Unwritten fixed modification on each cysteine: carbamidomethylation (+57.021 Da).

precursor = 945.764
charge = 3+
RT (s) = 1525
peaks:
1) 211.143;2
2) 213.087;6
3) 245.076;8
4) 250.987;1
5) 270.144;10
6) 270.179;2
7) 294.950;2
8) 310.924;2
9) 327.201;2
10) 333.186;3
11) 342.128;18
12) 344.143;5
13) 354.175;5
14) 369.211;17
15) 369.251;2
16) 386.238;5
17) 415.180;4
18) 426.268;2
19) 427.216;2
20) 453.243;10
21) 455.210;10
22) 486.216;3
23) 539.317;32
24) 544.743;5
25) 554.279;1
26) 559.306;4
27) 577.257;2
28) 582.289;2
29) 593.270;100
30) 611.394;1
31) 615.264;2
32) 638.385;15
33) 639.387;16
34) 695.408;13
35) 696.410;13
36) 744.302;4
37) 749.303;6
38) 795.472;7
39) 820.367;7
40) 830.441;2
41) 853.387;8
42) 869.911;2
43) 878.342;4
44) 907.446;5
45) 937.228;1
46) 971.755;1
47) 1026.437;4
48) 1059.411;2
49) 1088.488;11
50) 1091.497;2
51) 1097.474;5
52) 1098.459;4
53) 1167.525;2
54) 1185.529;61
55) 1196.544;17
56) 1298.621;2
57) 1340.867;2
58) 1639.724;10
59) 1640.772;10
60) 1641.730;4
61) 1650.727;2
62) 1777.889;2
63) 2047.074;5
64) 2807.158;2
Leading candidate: DEVAAEEPNAAVPDEIPPLEGDEDASR
Est. probability: 99%
Next best: -
PTMs: none; Matched intensity: 61%; Protein match: Heat shock protein HSP 90-beta (HSP90AB1, P08238); Organism: Homo sapiens; Measured neutral mass: 2834.270 Da; Order taken from the database: D1-E2, P8-A10, P13-E15, P18-L19, G21-D22, E23-D24, A25-R27
Annotation:
mz,ion
593.27,y11^2
1185.53,y11
342.13,int PDE
1196.54,b12
1088.49,y10
1639.72,y15
455.21,int PDEI
453.24,int PNAAV
245.08,b2
820.37,y15^2
213.09,int PD
749.30,y7
544.74,y10^2
354.18,int PNAA
1097.47,b11
344.14,b3
744.30,b7
1026.44,b10
415.18,b4
878.34,y8
486.22,b5
333.19,y3
1298.62,y12
615.26,b6
869.91,y16^2
1650.73,b16
1167.53,y11-H2O
577.26,y5
211.14,int IP

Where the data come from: The sample was obtained from Homo sapiens. Sample details: run type: fraction series; strain: Jurkat; material: cell lysate; extract: ubiquitinated peptides (COFRADIC enrichment); method: Q Exactive. Fragmentation mode: HCD.